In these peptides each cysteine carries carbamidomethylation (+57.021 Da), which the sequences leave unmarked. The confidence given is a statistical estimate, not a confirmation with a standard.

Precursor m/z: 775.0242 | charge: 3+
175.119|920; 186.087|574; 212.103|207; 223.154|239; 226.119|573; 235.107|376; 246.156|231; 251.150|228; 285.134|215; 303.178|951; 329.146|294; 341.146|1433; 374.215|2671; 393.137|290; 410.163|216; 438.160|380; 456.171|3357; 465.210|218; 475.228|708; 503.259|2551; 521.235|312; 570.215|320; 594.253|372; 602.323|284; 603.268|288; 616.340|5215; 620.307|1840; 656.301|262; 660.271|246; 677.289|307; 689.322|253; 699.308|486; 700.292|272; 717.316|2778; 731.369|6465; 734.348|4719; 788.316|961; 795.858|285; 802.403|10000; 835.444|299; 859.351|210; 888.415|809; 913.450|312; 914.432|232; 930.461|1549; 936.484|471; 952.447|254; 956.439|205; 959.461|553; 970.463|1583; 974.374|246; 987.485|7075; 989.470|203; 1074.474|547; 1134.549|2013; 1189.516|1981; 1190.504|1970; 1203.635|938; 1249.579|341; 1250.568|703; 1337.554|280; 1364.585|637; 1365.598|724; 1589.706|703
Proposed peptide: KYNDVNPGADDFGQADLEAGAR
Conf.: near certain
Formula: C98H147N29O37
Mass error: -0.2 ppm
Bond coverage: 17 of 21
Source protein: Aquaporin (SMACR_08513, A0A8S8ZNA3)
Protein positions: 355-376
Taxon: Sordaria macrospora
Residues the ladder does not order: K1-D4, P7-G8
Identified fragments: 802.403 y(8), 987.485 y(10), 731.369 y(7), 616.340 y(6), 734.348 b(6), 456.171 PGADD internal, 717.316 b(6)-NH3, 374.215 y(4), 503.259 y(5), 1134.549 y(11), 1189.516 b(11), 620.307 b(5), 970.463 y(10)-NH3, 930.461 y(9), 341.146 PGAD internal, 303.178 y(3), 175.119 y(1), 888.415 b(8), 1365.598 y(13) iso1, 1589.706 y(16), 1364.585 y(13), 186.087 GQ internal, 226.119 PGA internal, 959.461 b(9), 1074.474 b(10), 1249.579 y(12), 913.450 y(9)-NH3, 521.235 b(4), 329.146 NDV internal, 393.137 YND internal, 603.268 b(5)-NH3, 660.271 b(12)-NH3^2, 246.156 y(2), 212.103 NP internal

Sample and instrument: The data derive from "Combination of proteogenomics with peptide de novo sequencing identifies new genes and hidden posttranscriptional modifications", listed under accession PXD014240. This sample is of Sordaria macrospora origin. Proteins were digested with trypsin.